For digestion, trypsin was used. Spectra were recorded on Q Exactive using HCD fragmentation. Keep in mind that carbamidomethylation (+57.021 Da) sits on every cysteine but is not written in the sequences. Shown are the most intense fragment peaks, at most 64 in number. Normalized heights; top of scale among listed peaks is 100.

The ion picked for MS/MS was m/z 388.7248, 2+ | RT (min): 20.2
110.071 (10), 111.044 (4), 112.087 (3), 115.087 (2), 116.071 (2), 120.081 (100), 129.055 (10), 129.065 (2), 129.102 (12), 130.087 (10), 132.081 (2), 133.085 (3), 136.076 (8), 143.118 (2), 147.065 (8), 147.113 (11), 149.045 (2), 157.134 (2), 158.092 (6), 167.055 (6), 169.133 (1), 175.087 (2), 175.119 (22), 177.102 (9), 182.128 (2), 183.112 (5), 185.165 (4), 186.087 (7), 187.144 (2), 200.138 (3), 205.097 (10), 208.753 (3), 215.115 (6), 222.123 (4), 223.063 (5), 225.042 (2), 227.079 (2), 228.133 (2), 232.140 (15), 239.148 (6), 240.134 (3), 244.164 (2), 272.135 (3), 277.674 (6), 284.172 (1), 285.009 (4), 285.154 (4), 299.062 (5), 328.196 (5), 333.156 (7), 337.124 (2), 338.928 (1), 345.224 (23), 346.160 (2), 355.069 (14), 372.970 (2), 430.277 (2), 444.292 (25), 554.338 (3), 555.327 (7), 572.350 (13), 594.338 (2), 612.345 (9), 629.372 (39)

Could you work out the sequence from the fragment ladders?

The precursor's neutral mass is 775.435 Da, given m/z 388.7248 and charge 2+.

y series, read from the C-terminus, starting from water plus a proton (19.018):
y1 175.119: +156.101 = R
y2 232.140: +57.021 = G
y3 345.224: +113.084 = L/I
y4 444.292: +99.068 = V
y5 572.350: +128.058 = Q
y6 629.372: +57.022 = G
What remains between the final y ion and the whole peptide (MH+)? 147.07 = F

The b ions, taken from the N-terminus, build up from a proton (1.007):
b2 205.097: +204.090 = a gap that fits F + G (order open)
b3 333.156: +128.059 = Q

The peptide that matches is FGQVIGR, with a calculated mass of 775.434 Da. Note that the steps do not separate L from I.

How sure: 99%
Annotation: 120.08 (imm(F)), 629.37 (y6), 444.29 (y4), 345.22 (y3), 175.12 (y1), 232.14 (y2), 572.35 (y5), 205.10 (b2), 177.10 (a2), 612.35 (y6-NH3), 333.16 (b3), 186.09 (int. GQ), 555.33 (y5-NH3), 158.09 (y1-NH3), 215.12 (y2-NH3), 328.20 (y3-NH3), 285.15 (int. GQV), 112.09 (imm(R-NH3)), 200.14 (int. QV-CO), 228.13 (int. QV)